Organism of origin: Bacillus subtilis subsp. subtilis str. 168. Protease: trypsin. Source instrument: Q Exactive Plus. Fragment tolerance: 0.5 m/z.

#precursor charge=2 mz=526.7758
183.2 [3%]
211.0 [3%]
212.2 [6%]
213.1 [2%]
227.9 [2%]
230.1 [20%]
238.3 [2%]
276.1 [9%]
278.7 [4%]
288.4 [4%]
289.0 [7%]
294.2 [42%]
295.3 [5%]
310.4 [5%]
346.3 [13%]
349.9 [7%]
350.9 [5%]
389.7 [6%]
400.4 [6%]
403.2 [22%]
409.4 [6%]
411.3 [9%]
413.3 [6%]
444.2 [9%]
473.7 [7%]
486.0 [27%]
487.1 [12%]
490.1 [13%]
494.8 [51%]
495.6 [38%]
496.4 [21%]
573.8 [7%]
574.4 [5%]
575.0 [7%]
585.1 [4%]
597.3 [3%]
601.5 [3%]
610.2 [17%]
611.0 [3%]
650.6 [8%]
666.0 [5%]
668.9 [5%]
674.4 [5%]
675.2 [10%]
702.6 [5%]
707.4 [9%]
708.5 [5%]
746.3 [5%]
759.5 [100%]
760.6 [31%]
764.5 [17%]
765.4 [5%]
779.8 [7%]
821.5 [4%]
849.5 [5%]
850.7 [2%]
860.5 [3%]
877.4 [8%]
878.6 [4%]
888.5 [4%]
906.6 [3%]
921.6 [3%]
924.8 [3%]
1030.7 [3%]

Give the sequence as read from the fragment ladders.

Neutral precursor mass: 1051.537 Da, from m/z 526.7758 at charge 2+.

y series, C-terminal end first, starting from the mass of water plus a proton (19.018):
y2 294.2: +275.2 = a gap that could be C(+57.02) + D, or F + K/Q, or K/Q + M(+15.99)
y3 409.4: +115.2 = D
y5 650.6: +241.2 = a gap that could be K/Q + L/I
y6 707.4: +56.8 = G
y7 764.5: +57.1 = G
y8 877.4: +112.9 = L/I
Beyond the last y ion, up to the whole peptide (MH+): 175.1 = an open gap

b series (read from the N-terminus; start 1.007, a proton):
b 346.3: +345.3 = an open gap
b 403.2: +56.9 = G
b 759.5: +356.3 = an open gap
b 906.6: +147.1 = possibly F, or M(+15.99)
Interval from the last b ion to the full peptide (MH+ less H2O): 127.9 = K/Q

From these steps alone: [175.1]LGG[241.2]D[147.1](K/Q). I and L are not distinguished.

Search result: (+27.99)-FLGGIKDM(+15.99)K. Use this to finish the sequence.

175.1 = (+27.99)-F (calculated 175.063)
241.2 = IK (calculated 241.179)
147.1 = M(+15.99) (calculated 147.035)
The whole peptide comes to 1051.537 Da, against 1051.537 measured.

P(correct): 0.90
Fragment ions:
- 276.1: y2-H2O
- 294.2: y2
- 346.3: b3
- 403.2: b4
- 409.4: y3
- 650.6: y5
- 707.4: y6
- 746.3: y7-H2O
- 759.5: b7
- 760.6: b7 M+1
- 764.5: y7
- 765.4: y7 M+1
- 860.5: y8-NH3
- 877.4: y8
- 878.6: y8 M+1
- 888.5: b8-H2O
- 906.6: b8